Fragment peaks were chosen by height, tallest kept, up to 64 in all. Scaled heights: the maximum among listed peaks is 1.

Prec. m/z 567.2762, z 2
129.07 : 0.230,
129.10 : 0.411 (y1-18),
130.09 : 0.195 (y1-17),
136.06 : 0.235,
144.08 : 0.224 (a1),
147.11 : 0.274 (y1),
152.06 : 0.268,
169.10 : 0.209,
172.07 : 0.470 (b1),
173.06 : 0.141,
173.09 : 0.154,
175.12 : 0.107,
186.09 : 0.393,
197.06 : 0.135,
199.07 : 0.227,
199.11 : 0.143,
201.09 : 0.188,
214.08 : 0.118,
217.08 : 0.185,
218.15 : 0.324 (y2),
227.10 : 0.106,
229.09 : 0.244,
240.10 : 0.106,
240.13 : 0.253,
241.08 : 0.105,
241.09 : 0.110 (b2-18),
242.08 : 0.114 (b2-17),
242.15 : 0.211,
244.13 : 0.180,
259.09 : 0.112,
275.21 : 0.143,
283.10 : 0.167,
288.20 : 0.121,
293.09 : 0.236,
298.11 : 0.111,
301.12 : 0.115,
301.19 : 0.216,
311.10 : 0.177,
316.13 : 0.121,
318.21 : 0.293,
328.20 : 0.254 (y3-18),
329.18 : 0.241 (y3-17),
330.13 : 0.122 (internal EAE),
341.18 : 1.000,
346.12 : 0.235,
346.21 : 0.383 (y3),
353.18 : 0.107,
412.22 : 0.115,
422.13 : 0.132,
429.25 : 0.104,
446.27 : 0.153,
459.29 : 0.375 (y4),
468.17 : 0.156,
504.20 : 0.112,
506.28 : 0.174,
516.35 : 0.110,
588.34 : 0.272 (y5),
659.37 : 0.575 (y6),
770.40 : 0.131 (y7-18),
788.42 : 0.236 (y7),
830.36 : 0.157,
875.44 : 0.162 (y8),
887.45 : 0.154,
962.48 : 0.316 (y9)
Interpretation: (carb)-QSSEAEIQAK
Match confidence: confident, 99%
Monoisotopic mass: 1132.5360 Da
Share of listed intensity explained: 38%
Cleavages seen: 9 of 9
Organism: Homo sapiens
Precursor neutral mass: 1132.538 Da
Order taken from the database: none

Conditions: Source organism: Homo sapiens. Conditions of this sample: clinical group: histologically normal; time: adult; material: CD4+ T cells; extract: basic reversed-phase peptide fractionation; method: basic reversed-phase fractionation, LTQ Orbitrap Elite; fraction: 13. Cleavage enzyme: trypsin. Fragmentation method: HCD.